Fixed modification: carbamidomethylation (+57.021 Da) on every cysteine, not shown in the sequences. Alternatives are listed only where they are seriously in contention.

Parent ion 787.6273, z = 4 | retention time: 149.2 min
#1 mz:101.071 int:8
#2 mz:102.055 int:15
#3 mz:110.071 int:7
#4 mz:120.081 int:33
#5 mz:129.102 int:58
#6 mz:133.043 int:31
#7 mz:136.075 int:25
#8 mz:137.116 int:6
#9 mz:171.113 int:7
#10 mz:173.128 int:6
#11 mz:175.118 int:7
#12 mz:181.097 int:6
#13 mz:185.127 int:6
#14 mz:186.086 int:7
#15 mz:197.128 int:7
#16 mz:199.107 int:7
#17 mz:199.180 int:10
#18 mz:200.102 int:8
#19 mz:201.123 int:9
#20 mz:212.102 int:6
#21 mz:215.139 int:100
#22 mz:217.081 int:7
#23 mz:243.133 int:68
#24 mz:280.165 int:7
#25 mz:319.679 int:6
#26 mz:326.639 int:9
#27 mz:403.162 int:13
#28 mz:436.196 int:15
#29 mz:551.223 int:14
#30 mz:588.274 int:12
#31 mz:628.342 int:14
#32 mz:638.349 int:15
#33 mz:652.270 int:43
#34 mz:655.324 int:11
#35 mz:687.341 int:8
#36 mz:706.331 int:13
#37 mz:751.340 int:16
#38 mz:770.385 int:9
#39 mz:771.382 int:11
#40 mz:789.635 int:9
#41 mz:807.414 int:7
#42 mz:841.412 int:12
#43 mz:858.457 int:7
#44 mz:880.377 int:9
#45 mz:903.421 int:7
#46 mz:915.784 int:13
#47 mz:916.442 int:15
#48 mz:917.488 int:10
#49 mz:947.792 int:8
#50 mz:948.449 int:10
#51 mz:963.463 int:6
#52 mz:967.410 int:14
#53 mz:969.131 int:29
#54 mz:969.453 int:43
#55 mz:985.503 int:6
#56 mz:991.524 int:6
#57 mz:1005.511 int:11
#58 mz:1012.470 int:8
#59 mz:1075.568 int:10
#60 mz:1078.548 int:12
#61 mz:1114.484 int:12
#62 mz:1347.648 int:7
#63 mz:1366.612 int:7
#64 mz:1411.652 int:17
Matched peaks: y1 +R = 175.118, y3 +NM[Oxidation] = 436.196, y4 +D = 551.223, y5 +T = 652.270, y5²⁺ = 326.639, y6 +V = 751.340, y7 +E = 880.377, y8 +S = 967.410, y9 +F = 1114.484, y12 +PTV = 1411.652, y12²⁺ = 706.331, y13²⁺ +K = 770.385, y17²⁺ = 985.503, y25³⁺ = 915.784, y26³⁺ +C = 969.131, b2 +LE = 243.133, b3 +C = 403.162, y5-CH4SO = 588.274, y6-CH4SO = 687.341, b25-H2O²⁺ = 1347.648, a2 = 215.139, int GL = 171.113, int TV-CO = 173.128, int PT-H2O = 181.097, int PT = 199.107, int TV = 201.123, int SE = 217.081, imm E = 102.055, imm F = 120.081, imm C(cam) = 133.043
Peptide call: LECGGSAMEDKGLFIKPTVFSEVTDNM[Oxidation]R (very likely)
PTMs: oxidation on M27; Elemental formula: C134H215N35O46S3; Theoretical neutral mass: 3146.4723 Da; Precursor mass error: +2.5 ppm; Share of listed intensity explained: 58%; Backbone bonds with an ion: 13 of 27; From protein: Retinaldehyde dehydrogenase 3 (ALDH1A3, P47895); Organism: Homo sapiens; Neutral mass: 3146.480 Da

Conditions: The specimen is from Homo sapiens. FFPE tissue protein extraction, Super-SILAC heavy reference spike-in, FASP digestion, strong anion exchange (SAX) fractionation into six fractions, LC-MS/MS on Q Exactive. Conditions of this sample: material: prostate tissue (FFPE radical prostatectomy); extract: whole cell protein extract, SAX fractionated; method: Super-SILAC spike-in reference, Q Exactive. Proteins were cut into peptides with trypsin. The peptide ions were fragmented by HCD.